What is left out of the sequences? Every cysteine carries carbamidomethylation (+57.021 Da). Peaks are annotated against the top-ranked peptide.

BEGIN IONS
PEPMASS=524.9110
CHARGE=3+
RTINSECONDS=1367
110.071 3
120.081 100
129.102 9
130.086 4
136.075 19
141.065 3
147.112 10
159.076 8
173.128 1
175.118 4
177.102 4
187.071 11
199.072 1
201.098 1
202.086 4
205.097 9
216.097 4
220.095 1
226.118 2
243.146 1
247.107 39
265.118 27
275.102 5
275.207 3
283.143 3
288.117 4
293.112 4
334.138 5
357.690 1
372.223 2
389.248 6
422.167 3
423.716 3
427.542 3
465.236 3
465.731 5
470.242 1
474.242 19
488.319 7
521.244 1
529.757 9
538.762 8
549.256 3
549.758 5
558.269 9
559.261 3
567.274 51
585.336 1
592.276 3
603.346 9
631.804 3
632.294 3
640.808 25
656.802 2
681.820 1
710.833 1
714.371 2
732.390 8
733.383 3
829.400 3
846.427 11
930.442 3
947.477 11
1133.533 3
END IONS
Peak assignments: y1 147.112; y2 275.207; y3 389.248; y4 488.319; y5 603.346; y6 732.390; y7 846.427; y7^2 423.716; y8 947.477; y8^2 474.242; y9^2 538.762; y10 1133.533; y10^2 567.274; y11^2 640.808; y11^3 427.542; b2 293.112; y1-H2O 129.102; y1-NH3 130.086; y3-NH3 372.223; y5-H2O 585.336; y6-H2O 714.371; y6-H2O^2 357.690; y7-NH3 829.400; y8-NH3 930.442; y8-H2O^2 465.236; y8-NH3^2 465.731; y9-H2O^2 529.757; y10-H2O^2 558.269; y11-H2O^2 631.804; y11-NH3^2 632.294; b2-H2O 275.102; b3-H2O 422.167; a2 265.118; internal-GE-CO 159.076; internal-FG-CO 177.102; internal-GE 187.071; internal-FG 205.097; internal-TN 216.097; internal-NK 243.146; internal-GET 288.117; internal-FGE 334.138; imm F 120.081; imm Y 136.075
Best hit: EYFGETNEDVNKK (0.99)
Modifications: none
Calculated monoisotopic mass: 1571.7104 Da
Bonds covered: 11 of 12
Residues the ladder does not order: E1-Y2

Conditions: Peptides were produced with trypsin as the protease.